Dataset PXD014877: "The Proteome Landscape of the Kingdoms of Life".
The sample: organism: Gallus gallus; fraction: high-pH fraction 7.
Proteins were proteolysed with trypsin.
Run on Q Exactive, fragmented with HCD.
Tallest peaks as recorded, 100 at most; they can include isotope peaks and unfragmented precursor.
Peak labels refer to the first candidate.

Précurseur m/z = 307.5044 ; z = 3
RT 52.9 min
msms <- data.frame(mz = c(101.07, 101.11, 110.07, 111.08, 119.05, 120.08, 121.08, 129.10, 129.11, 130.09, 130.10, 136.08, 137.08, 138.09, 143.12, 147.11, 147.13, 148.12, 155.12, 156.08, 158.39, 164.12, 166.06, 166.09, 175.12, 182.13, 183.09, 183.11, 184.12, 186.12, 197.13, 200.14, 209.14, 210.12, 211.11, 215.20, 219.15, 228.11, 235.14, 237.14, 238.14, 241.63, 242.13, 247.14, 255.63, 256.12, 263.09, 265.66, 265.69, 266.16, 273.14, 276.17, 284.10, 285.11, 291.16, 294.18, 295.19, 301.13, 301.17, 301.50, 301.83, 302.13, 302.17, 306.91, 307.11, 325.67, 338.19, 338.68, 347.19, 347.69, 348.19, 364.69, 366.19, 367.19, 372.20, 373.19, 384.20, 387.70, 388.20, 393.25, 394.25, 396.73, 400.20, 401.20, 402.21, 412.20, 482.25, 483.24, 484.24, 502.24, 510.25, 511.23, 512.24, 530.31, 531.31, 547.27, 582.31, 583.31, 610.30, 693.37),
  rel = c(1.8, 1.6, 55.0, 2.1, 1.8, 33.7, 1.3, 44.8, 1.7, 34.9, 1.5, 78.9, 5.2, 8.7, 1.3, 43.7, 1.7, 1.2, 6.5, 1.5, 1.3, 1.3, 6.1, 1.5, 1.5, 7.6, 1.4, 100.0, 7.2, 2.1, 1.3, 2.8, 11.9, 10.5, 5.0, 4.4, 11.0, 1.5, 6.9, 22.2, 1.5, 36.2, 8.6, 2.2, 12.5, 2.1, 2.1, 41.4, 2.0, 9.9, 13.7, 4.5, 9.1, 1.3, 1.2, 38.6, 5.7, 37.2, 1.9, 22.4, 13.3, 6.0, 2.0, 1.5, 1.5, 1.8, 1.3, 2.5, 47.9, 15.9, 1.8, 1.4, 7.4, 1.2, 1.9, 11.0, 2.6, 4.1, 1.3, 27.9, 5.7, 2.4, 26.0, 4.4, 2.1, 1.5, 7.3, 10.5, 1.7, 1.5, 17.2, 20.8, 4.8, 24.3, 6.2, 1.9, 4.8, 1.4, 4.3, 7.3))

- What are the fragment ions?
  imm Y at 136.08; imm H at 110.07; y5^2 at 347.19; y1-18 at 129.10; y1 at 147.11; y4^2 at 265.66; y2 at 294.18; internal YH at 301.13; y1-17 at 130.09; imm F at 120.08; y3 at 393.25; internal VYH at 400.20; y4 at 530.31; precursor-18^3 at 301.50; internal HV at 237.14; b4-17 at 511.23; b4-18 at 510.25; y5^2 M+1 at 347.69; internal YH-28 at 273.14; b4-18^2 at 255.63; internal HV-28 at 209.14; internal VF-28 at 219.15; b3-18 at 373.19; b2-18 at 210.12; y4^2 M+1 at 266.16; y5 at 693.37; y4 M+1 at 531.31; y3 M+1 at 394.25; y2 M+1 at 295.19; imm Y M+1 at 137.08; b2-17 at 211.11; b4-17 M+1 at 512.24; y2-18 at 276.17; internal VYH M+1 at 401.20; b5-17 at 610.30; b6^2 at 387.70; a2 at 200.14; internal HVF at 384.20; y5-17^2 at 338.68; y6^2 at 396.73; internal VF at 247.14; imm H M+1 at 111.08; internal VYH M+2 at 402.21; internal YHVF at 547.27; y5^2 M+2 at 348.19; a1 at 101.07; imm K at 101.11; internal HV M+1 at 238.14; y3^2 at 197.13; b6^2 M+1 at 388.20; imm F M+1 at 121.08; y1 M+1 at 148.12

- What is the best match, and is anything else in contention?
  QVYHVFK
Probability correct: 99%

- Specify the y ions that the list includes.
  y1, y2, y3, y4, y5 and y6.

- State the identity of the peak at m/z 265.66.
  Assignment for m/z 265.66: y4^2, i.e. the last 4 residues (HVFK), charge 2+.